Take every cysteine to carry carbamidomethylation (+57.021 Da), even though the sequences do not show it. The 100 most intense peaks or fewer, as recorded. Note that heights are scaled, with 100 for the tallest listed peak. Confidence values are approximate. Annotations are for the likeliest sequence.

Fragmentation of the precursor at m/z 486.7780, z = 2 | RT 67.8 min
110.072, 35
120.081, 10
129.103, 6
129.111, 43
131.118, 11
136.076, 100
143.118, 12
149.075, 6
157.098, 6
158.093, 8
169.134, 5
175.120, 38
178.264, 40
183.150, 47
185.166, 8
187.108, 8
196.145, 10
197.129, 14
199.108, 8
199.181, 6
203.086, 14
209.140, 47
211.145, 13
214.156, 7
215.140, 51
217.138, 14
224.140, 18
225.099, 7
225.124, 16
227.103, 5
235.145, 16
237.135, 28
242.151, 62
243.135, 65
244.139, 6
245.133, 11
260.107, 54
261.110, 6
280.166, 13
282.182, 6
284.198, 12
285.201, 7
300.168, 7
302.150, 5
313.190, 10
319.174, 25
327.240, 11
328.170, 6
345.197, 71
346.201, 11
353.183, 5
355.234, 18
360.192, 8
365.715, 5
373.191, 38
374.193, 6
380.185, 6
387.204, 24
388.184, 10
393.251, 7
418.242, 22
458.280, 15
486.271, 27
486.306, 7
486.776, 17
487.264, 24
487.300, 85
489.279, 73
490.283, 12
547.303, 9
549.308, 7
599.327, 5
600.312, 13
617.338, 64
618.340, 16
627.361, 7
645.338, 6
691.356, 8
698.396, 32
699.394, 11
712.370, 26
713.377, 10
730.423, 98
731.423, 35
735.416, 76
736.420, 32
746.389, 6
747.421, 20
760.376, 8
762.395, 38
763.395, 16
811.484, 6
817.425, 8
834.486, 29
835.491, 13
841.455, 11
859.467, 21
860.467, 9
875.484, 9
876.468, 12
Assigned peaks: 158.093 = y(1)-NH3+; 175.120 = y(1)+; 215.140 = a(2)+; 225.124 = b(2)-H2O+; 243.135 = b(2)+; 244.139 = y(2)-H2O+; 300.168 = y(6)-H2O++; 302.150 = y(3)-NH3+; 313.190 = int. LQA; 319.174 = y(3)+; 365.715 = y(7)++; 418.242 = y(4)+; 486.776 = prec++; 489.279 = y(5)+; 490.283 = y(5)+ isotope; 599.327 = y(6)-H2O+; 600.312 = y(6)-NH3+; 617.338 = y(6)+; 618.340 = y(6)+ isotope; 730.423 = y(7)+; 731.423 = y(7)+ isotope; 841.455 = y(8)-H2O+; 859.467 = y(8)+; 860.467 = y(8)+ isotope
Top hit: LQ(deam)LQAVGSR (confidence 98%)
Chemical formula: C41H73N13O14
Precursor mass error: +1.5 ppm
Intensity explained: 30%
Bonds covered: 7 of 8
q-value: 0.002
Protein match: Cobalamin biosynthesis protein (cobW, Q2K7B9)
Position in protein: 301-309
Organism: Rhizobium etli
Precursor neutral mass: 971.541 Da
Order not shown by the fragments: G7-S8

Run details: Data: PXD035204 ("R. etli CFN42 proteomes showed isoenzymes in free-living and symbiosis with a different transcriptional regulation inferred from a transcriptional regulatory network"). Species: Rhizobium etli CFN 42. The sample: strain: CFN42; material: free-living cells; setting: free-living culture; time: 6 h growth; medium: minimal medium with ammonium chloride and succinate. Protease used: trypsin. Instrument: LTQ, HCD.